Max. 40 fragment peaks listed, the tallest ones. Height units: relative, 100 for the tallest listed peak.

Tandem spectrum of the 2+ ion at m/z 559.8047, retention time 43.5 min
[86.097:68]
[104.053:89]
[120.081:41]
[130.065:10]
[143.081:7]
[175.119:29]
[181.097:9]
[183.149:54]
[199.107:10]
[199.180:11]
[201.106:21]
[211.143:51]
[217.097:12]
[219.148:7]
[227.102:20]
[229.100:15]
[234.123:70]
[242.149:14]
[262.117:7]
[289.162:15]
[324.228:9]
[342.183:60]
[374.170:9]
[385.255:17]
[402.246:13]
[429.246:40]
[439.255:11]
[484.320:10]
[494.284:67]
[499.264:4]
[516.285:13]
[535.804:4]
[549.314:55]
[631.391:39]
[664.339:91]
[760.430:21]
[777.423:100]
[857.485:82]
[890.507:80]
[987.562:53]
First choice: MPLIDFQVR [0.99]
Modified residues: none | Molecular formula: C51H83N13O13S | Theoretical neutral mass: 1117.5954 Da | Precursor error: -0.5 ppm | Matched intensity: 68% | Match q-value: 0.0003 | Measured neutral mass: 1117.595 Da | Order not shown by the fragments: Q7-V8
Interpreted peaks: 86.097 = imm L/I; 104.053 = imm M; 120.081 = imm F; 175.119 = y(1); 183.149 = internal-PL-28; 201.106 = a(2); 211.143 = internal-PL; 229.100 = b(2); 324.228 = internal-PLI; 342.183 = b(3); 402.246 = y(3); 439.255 = internal-PLID; 494.284 = y(8)^2; 549.314 = y(4); 664.339 = y(5); 777.423 = y(6); 890.507 = y(7); 987.562 = y(8)

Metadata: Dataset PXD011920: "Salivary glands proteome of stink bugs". Salivary glands of four mature females per species dissected, sonicated in extraction buffer, centrifuged; reduced, alkylated, 2D Clean-Up Kit, in-solution trypsin digestion; nanoLC-ESI Q Exactive Plus, positive mode. Conditions of this sample: material: salivary glands (mature females); extract: soluble protein, trypsin digest. The proteins were cleaved with trypsin. Run on Q Exactive Plus.